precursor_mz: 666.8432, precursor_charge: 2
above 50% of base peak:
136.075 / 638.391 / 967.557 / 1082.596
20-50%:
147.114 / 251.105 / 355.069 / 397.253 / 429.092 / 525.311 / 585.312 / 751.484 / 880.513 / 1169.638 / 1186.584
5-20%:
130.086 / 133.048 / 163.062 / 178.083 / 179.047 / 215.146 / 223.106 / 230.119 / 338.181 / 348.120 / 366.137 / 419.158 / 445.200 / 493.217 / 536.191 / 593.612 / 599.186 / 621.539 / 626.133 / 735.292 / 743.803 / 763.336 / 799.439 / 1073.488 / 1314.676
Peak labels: 147.114 y1 +K; 397.253 y3 +HL; 525.311 y4 +Q; 638.391 y5 +L; 751.484 y6 +L; 880.513 y7 +E; 967.557 y8 +S; 1082.596 y9 +D; 1169.638 y10 +S; 585.312 y10 2+; 251.105 b2 +YS; 1073.488 b9; 1186.584 b10 +L; 130.086 y1-NH3; 348.120 b3-H2O; 223.106 a2; 136.075 imm(Y)
ID: YSDSELLQHLK
Probability correct: 0.99
Alternative assignments: none in contention
Monoisotopic mass: 1331.6721 Da | Precursor error: -0.2 ppm | Cleavages seen: 10 of 10 | Species: Actinidia chinensis | Observed mass: 1331.672 Da | Residues the ladder does not order: none

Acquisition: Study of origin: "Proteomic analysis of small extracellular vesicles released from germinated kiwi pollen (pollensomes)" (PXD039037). Derived from Actinidia chinensis. Recorded for this sample: material: extracellular vesicles from pollen; treatment: germinated pollen; medium: germination medium (10% sucrose, boric acid, calcium nitrate). The peptides result from digestion with trypsin. Instrument = TripleTOF 6600.